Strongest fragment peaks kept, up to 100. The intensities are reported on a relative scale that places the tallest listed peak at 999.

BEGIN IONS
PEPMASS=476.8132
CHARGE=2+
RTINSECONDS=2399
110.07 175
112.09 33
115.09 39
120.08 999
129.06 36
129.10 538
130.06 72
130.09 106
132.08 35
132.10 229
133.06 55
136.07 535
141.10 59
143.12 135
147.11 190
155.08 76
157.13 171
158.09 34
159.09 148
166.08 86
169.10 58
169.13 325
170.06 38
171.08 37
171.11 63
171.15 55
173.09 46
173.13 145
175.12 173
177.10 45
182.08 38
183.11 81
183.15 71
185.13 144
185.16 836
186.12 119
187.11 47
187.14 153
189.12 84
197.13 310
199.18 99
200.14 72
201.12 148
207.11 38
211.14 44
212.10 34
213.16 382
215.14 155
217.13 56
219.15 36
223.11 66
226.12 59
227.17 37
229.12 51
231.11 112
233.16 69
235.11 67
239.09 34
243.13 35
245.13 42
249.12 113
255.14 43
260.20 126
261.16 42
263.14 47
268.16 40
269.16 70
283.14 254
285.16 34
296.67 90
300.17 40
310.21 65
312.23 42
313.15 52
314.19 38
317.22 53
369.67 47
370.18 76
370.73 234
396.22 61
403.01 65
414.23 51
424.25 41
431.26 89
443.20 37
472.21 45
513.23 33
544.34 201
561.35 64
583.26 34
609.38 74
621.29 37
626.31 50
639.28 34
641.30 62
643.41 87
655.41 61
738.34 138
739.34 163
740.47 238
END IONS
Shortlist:
1. VLPVLNGKL: very strong, 99%
Chemical formula: C45H81N11O11
Precursor error: +0.2 ppm
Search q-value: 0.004
Cleavage: one end was not made by the enzyme
Residues whose order the peaks leave open: V1-L2
Interpreted peaks:
y1 132.10
y2 260.20
y3 317.22
y4 431.26
y5 544.34
y6 643.41
y7 740.47
y7++ 370.73
b2 213.16
b3 310.21
y4-NH3 414.23
a2 185.16
int(LNG) 285.16
int(NGK) 300.17
int(PVLN) 424.25

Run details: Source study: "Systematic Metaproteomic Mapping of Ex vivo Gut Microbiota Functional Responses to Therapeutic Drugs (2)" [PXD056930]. Ex vivo fecal microbiota cultured with drugs; proteins trypsin-digested; label-free nanoLC-MS/MS on C18 tip column, 1 h gradient, Orbitrap Exploris 480, DDA top-15 HCD. Sample details: organism: human gut metagenome; material: feces (ex vivo cultured gut microbiota). The peptides come from proteins digested with trypsin. Recorded with HCD fragmentation (instrument: Orbitrap Exploris 480).